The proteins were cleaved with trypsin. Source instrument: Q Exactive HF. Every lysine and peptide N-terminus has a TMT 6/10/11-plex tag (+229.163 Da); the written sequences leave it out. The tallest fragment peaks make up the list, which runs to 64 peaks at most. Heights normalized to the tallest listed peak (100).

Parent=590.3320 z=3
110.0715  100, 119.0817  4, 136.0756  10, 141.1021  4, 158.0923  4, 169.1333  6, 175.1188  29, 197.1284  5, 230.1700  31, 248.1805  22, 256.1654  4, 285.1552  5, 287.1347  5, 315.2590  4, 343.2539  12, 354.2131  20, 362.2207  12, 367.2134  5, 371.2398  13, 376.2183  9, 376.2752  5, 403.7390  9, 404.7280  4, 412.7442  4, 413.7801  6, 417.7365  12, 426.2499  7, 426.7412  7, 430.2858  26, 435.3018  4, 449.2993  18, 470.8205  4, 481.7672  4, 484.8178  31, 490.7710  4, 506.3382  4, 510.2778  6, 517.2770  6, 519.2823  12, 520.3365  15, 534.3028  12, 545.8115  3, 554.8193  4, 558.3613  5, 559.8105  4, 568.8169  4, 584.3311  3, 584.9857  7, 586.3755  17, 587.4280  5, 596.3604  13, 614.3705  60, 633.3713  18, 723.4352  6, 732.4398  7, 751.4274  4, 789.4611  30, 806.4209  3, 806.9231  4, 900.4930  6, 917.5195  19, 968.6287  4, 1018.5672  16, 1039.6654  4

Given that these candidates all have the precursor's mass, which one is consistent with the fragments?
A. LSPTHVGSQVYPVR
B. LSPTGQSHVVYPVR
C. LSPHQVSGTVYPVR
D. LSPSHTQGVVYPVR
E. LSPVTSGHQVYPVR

D, namely LSPSHTQGVVYPVR.

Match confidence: 99%
Identified fragments:
  110.07 immonium H
  136.08 immonium Y
  158.09 y1-NH3
  169.13 PV-CO internal
  175.12 y1
  197.13 PV internal
  230.17 tag ion
  256.17 GVV internal
  285.16 QGV internal
  287.13 TQG internal
  315.26 a1
  343.25 b1
  354.21 y3-NH3
  367.21 b5-H2O²⁺
  371.24 y3
  376.22 b5²⁺
  417.74 b6-H2O²⁺
  426.74 b6²⁺
  430.29 b2
  481.77 b7-H2O²⁺
  490.77 b7²⁺
  510.28 b8-H2O²⁺
  517.28 y4-NH3
  519.28 b8²⁺
  534.30 y4
  559.81 b9-H2O²⁺
  568.82 b9²⁺
  584.33 precursor-H2O³⁺
  586.38 a4
  596.36 b4-H2O
  614.37 b4
  633.37 y5
  723.44 a5
  732.44 y6
  751.43 b5
  789.46 y7
  900.49 y8-NH3
  917.52 y8
  1018.57 y9